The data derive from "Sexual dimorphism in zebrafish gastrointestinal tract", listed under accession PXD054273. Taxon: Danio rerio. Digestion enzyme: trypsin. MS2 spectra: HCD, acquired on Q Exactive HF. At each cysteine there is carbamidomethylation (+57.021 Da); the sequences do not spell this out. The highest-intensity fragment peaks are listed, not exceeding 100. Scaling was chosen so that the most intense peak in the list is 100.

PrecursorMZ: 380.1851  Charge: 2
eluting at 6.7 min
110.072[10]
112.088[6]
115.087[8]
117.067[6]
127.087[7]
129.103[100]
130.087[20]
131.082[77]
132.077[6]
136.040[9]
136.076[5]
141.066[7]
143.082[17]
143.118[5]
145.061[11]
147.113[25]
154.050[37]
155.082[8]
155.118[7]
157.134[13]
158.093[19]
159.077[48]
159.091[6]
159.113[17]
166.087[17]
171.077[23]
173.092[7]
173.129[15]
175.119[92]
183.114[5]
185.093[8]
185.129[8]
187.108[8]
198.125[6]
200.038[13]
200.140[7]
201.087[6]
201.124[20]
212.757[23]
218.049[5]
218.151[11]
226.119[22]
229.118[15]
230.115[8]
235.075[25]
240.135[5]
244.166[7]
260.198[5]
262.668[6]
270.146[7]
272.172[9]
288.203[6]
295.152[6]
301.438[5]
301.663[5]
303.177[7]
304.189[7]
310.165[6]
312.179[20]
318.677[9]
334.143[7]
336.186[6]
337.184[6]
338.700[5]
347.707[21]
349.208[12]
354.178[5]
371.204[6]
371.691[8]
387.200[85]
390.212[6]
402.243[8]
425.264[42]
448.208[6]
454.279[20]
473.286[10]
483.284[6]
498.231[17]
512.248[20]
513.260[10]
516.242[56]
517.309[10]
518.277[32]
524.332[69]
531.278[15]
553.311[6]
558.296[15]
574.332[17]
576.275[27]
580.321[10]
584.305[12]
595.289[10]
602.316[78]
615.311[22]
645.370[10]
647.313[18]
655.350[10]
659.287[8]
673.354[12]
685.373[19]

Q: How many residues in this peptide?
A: Length: 7 residues.

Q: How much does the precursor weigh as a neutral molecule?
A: Evaluating 2 × (m/z − 1.00728) gives 758.356 Da.

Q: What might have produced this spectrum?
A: GSVEPDR
Match confidence: 0.85
Could also be: -

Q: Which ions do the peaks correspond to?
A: 112.088 = Imm-R-NH3; 117.067 = a2; 145.061 = b2; 158.093 = y1-NH3; 175.119 = y1; 226.119 = b3-H2O; 387.200 = y3; 498.231 = y4-H2O; 516.242 = y4; 615.311 = y5

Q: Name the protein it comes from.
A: Aminopeptidase NAALADL1 (naaladl1, A2BGQ8), residues 358 to 364.

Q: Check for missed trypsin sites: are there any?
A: None present.